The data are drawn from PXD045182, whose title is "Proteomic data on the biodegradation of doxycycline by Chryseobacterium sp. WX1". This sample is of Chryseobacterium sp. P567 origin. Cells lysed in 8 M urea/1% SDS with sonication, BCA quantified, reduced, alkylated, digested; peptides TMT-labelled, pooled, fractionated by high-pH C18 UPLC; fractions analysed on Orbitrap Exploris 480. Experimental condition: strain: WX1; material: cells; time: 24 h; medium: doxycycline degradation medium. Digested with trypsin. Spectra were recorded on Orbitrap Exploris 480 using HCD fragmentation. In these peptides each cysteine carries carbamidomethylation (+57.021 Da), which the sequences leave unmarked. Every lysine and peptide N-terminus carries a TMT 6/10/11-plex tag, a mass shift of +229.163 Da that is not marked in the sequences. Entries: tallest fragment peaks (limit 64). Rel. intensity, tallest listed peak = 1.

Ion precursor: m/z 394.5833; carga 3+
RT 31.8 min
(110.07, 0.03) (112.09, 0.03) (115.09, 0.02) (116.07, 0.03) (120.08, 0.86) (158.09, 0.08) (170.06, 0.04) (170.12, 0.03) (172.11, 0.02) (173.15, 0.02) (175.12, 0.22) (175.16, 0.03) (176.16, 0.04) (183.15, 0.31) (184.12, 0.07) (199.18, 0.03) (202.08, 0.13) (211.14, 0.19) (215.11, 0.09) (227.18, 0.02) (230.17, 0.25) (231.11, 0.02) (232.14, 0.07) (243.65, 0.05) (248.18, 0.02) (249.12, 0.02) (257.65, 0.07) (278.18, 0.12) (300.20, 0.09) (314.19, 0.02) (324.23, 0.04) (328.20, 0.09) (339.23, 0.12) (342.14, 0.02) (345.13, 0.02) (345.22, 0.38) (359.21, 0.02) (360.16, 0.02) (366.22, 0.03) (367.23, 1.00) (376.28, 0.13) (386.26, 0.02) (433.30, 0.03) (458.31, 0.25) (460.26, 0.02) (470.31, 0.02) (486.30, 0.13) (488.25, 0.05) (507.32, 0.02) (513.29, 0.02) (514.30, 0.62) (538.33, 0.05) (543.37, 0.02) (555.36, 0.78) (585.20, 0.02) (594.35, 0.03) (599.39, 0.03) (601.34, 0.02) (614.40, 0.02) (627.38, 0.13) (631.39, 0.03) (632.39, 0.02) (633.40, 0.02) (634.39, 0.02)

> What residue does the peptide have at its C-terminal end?
R, that is, arginine.

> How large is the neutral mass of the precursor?
A neutral mass of 1180.728 Da follows from (m/z − 1.00728) × 3.

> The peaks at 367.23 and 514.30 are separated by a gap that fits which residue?
For a gap of 147.07, the match is phenylalanine (F), with residue mass 147.07.

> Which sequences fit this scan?
HFLPIIGR
Match probability: 99%
Other possibilities: n/a

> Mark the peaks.
H immonium at 110.07 | R-NH3 immonium at 112.09 | F immonium at 120.08 | y1-NH3 at 158.09 | y1 at 175.12 | int(LP-CO) at 183.15 | b1 2+ at 184.12 | int(II-CO) at 199.18 | int(LP) at 211.14 | y2-NH3 at 215.11 | int(II) at 227.18 | intact tag at 230.17 | y2 at 232.14 | b2 2+ at 257.65 | y5 2+ at 278.18 | b3 2+ at 314.19 | int(LPI) at 324.23 | y3-NH3 at 328.20 | a1 at 339.23 | y3 at 345.22 | b1 at 367.23 | y4 at 458.31 | a2 at 486.30 | b2 at 514.30 | y5-NH3 at 538.33 | y5 at 555.36 | a3 at 599.39 | b3 at 627.38